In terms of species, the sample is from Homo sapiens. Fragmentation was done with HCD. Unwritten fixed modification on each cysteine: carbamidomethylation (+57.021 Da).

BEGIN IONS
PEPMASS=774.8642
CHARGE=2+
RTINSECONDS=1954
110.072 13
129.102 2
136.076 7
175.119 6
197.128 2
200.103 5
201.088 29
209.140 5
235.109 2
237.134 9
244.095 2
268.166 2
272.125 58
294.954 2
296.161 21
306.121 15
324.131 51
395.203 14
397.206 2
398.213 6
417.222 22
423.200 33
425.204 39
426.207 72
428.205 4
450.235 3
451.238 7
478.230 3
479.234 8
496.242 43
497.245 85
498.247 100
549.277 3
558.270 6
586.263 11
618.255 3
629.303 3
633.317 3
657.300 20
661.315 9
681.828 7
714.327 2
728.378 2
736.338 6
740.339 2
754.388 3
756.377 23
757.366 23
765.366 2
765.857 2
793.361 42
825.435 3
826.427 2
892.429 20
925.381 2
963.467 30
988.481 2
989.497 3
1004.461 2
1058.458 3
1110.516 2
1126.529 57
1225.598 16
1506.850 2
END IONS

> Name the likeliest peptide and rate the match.
GEHVYAVGGFDGANR (very strong, 99%)

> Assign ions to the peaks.
175.119 (y1); 417.222 (y4); 736.338 (y7); 793.361 (y8); 892.429 (y9); 963.467 (y10); 1126.529 (y11); 1225.598 (y12); 681.828 (y13^2+); 324.131 (b3); 423.200 (b4); 586.263 (b5); 657.300 (b6); 306.121 (b3-18); 395.203 (a4); 558.270 (a5); 629.303 (a6); 765.857 (precursor-18^2+); 244.095 (internal DGA); 110.072 (imm(H)); 136.076 (imm(Y))

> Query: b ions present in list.
b3, b4, b5 and b6.

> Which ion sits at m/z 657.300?
The ion b6 accounts for m/z 657.300: the first 6 residues (GEHVYA), charge 1+.